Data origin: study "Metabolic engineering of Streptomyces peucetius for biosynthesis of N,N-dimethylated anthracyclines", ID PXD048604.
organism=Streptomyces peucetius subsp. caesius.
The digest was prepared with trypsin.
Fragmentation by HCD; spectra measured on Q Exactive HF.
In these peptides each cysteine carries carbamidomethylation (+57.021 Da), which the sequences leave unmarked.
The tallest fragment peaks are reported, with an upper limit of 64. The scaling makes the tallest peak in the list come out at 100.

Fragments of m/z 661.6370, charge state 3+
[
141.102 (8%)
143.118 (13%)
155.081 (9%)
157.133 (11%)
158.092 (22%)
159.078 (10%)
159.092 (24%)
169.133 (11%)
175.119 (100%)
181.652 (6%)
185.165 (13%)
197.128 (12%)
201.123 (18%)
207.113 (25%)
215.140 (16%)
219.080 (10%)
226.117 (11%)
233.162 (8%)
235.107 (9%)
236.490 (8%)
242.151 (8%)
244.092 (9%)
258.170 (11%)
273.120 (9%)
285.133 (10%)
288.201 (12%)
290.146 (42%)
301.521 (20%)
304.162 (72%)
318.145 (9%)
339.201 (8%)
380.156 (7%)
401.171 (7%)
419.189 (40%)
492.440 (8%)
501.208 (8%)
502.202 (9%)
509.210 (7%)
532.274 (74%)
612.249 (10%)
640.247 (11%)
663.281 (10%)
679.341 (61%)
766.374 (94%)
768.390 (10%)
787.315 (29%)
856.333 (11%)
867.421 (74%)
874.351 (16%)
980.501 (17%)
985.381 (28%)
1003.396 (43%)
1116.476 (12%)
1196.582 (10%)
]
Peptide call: MDQQHFSEITSFLEDR [99%]
Formula: C85H127N23O30S
Precursor error: +2.6 ppm
From protein: Uncharacterized protein (OGH68_04910, A0ABY6I4S1)
Protein's organism: Streptomyces peucetius
Order not shown by the fragments: M1-H5
Fragment ions: 175.12: y1; 766.37: y6; 532.27: y4; 867.42: y7; 679.34: y5; 1003.40: b8; 290.15: y2; 419.19: y3; 787.32: b6; 985.38: b8-H2O; 207.11: internal-FS-CO; 158.09: y1-NH3; 980.50: y8; 215.14: internal-IT; 874.35: b7; 197.13: internal-IT-H2O; 1116.48: b9; 640.25: b5; 856.33: b7-H2O; 1196.58: y10; 219.08: a2; 285.13: internal-HF; 244.09: internal-DQ; 273.12: y2-NH3; 235.11: internal-FS; 502.20: b8 2+; 501.21: internal-HFSE; 509.21: internal-DQQH